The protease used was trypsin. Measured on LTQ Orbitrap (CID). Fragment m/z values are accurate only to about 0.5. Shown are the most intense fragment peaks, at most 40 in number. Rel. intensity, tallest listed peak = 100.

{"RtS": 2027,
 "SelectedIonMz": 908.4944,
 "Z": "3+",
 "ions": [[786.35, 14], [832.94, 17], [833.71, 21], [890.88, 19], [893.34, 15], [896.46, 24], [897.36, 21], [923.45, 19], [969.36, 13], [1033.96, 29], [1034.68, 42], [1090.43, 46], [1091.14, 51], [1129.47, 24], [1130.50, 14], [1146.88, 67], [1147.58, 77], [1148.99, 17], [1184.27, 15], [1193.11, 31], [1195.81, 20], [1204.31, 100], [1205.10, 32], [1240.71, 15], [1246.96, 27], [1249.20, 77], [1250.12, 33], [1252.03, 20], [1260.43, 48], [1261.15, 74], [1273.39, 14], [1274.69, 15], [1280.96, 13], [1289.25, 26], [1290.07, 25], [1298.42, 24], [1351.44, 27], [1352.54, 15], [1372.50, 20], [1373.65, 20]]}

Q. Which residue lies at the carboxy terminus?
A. Residue: lysine (K).

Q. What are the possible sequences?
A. LILSTC[Carbamidomethyl]RATIGSVGNEQHELINIGK
ID confidence: 99%
Alternative assignments: none close

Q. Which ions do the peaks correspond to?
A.
m/z 786.35: y7+
m/z 923.45: y8+
m/z 969.36: b18++
m/z 1033.96: b19++
m/z 1090.43: b20++
m/z 1129.47: b10+
m/z 1130.50: b10+ 13C
m/z 1147.58: b21++
m/z 1148.99: y21++
m/z 1204.31: b22++
m/z 1249.20: y23++
m/z 1261.15: b23++
m/z 1289.25: b24++

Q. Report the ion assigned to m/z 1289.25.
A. The signal at m/z 1289.25 is annotated b24++: the first 24 residues (LILSTCRATIGSVGNEQHELINIG), charge 2+.

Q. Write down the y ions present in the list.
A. y7, y8, y21 and y23.

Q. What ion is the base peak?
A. Peak m/z 1204.31 -> b22++: the first 22 residues (LILSTCRATIGSVGNEQHELIN), charge 2+.

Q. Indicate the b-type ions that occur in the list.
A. b10, b18, b19, b20, b21, b22, b23 and b24.